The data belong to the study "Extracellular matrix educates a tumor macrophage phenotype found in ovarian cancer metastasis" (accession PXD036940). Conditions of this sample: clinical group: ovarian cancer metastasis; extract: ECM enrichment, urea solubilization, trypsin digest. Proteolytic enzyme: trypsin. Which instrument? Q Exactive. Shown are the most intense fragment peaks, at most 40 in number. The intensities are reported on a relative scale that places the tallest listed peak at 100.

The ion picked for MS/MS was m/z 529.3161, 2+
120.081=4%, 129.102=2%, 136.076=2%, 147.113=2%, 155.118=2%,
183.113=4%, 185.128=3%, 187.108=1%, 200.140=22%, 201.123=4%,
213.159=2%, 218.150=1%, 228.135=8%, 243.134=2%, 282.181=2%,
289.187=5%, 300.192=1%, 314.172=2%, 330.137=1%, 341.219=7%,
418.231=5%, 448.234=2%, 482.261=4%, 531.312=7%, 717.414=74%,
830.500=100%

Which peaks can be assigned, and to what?
147.113 is y1, 218.150 is y2, 289.187 is y3, 418.231 is y4, 531.312 is y5, 717.414 is y7, 830.500 is y8, 228.135 is b2, 341.219 is b3, 129.102 is y1-H2O, 201.123 is y2-NH3, 200.140 is a2, 187.108 is int SV, 213.159 is int VL, 243.134 is int LE, 282.181 is int LSV-H2O, 300.192 is int LSV, 314.172 is int LEA

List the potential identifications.
NLLSVLEAAK - confident

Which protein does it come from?
Peroxiredoxin-like 2A (PRXL2A, Q9BRX8), residues 208 to 217.

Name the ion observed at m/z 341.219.
m/z 341.219 represents b3, namely the first 3 residues (NLL), charge 1+.